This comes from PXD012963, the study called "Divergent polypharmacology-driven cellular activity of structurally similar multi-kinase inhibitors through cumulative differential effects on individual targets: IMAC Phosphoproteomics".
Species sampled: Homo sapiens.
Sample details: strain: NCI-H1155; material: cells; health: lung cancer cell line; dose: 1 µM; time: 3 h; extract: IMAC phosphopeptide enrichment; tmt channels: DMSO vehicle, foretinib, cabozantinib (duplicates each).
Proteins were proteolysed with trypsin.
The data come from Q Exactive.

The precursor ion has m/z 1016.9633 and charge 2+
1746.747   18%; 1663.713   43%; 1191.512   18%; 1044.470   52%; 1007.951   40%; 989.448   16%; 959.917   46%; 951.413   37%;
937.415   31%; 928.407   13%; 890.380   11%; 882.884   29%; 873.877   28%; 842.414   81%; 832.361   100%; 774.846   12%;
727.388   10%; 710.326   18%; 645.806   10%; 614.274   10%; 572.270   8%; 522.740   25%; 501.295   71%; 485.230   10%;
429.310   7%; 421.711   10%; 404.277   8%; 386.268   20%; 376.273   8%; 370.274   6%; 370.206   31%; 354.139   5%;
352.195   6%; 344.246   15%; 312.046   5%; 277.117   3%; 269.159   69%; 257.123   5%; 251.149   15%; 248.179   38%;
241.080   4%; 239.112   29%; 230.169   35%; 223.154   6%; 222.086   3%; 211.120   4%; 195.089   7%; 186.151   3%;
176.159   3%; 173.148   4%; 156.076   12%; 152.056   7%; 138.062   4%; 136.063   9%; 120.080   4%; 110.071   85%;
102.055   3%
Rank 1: (+229.16)-RDPEDSDVFEEDTHL (prob. 99%)
Mods: a TMT 6/10/11-plex tag on the N-terminus
Intensity explained: 79%
Backbone bonds with an ion: 12 of 14
Species: Homo sapiens
Order not fixed by the main ion series: P3-E4, S6-D7
Labelled peaks: 269.159 -> y2 +HL, 370.206 -> y3 +T, 485.230 -> y4 +D, 614.274 -> y5 +E, 890.380 -> y7 +FE, 989.448 -> y8 +V, 1191.512 -> y10 +SD, 386.268 -> b1 +(+229.16)-R, 501.295 -> b2 +D, 727.388 -> b4 +PE, 842.414 -> b5 +D, 1044.470 -> b7 +SD, 522.740 -> b7^2, 572.270 -> b8^2 +V, 645.806 -> b9^2 +F, 710.326 -> b10^2 +E, 774.846 -> b11^2 +E, 1663.713 -> b12 +D, 832.361 -> b12^2, 882.884 -> b13^2 +T, 951.413 -> b14^2 +H, 251.149 -> y2-H2O, 352.195 -> y3-H2O, 1746.747 -> b13-H2O, 873.877 -> b13-H2O^2, 1007.951 -> precursor-H2O^2, 239.112 -> int. TH, 277.117 -> int. FE, 354.139 -> int. DTH, 102.055 -> E immonium, 110.071 -> H immonium, 120.080 -> F immonium, 230.169 -> intact tag